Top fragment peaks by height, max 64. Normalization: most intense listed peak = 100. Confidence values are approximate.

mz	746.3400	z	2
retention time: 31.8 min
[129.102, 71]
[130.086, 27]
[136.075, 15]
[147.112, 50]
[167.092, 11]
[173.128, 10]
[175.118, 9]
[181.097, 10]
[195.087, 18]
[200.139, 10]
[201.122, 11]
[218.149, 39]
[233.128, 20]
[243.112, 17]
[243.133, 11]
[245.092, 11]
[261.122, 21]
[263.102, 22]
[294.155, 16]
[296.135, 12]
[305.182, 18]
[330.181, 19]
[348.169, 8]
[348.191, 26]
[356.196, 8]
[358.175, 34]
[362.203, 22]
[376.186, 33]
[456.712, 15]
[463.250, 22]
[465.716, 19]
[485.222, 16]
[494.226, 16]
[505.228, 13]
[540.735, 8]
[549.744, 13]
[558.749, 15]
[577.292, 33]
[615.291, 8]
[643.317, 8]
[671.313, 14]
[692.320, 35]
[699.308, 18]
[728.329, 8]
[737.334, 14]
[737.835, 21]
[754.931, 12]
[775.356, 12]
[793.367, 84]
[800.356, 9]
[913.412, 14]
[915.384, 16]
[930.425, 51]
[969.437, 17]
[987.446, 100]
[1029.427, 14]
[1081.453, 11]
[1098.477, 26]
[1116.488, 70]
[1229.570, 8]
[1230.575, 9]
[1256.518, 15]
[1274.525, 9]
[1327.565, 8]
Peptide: [Formyl]-FSIEGHTDNTGSAK (90%)
Modified residues: formylation on the N-terminus; Molecular formula: C62H94N18O25; Theoretical neutral mass: 1490.6638 Da; Error: +1.1 ppm; Intensity explained: 84%; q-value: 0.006; Source protein: OmpA/MotB domain protein (Fjoh_0697, A5FM39); Protein positions: 408-421; Precursor neutral mass: 1490.665 Da; Stretches of unproven order: F1-S2
Peak annotations: y1-H2O at 129.10 | y1-NH3 at 130.09 | y1 at 147.11 | int GH-CO at 167.09 | int GH at 195.09 | y2-H2O at 200.14 | y2-NH3 at 201.12 | y2 at 218.15 | int IE at 243.13 | b2-H2O at 245.09 | b2 at 263.10 | int GHT at 296.14 | y3 at 305.18 | a3 at 348.19 | b3-H2O at 358.18 | y4 at 362.20 | b3 at 376.19 | y9-H2O++ at 456.71 | y5 at 463.25 | y9++ at 465.72 | y10-H2O++ at 485.22 | y10++ at 494.23 | b4 at 505.23 | y11-H2O++ at 549.74 | y11++ at 558.75 | y6 at 577.29 | y12++ at 615.29 | a6 at 671.31 | y7 at 692.32 | b6 at 699.31 | p-H2O++ at 737.33 | p-H2O++ 13C at 737.84 | y8-H2O at 775.36 | y8 at 793.37 | b7 at 800.36 | b8 at 915.38 | y9 at 930.43 | y10-H2O at 969.44 | y10 at 987.45 | b9 at 1029.43 | y11-H2O at 1098.48 | y11 at 1116.49 | y12 at 1229.57 | y12 13C at 1230.58 | b12-H2O at 1256.52 | b12 at 1274.53

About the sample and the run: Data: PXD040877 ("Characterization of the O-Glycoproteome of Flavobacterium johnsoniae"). The origin of the sample is Flavobacterium johnsoniae UW101. Sample details: strain: UW101; extract: SDS-PAGE gel bands, trypsin digest. Enzymatic digestion was performed using trypsin. The measurements were made on Orbitrap Fusion Lumos.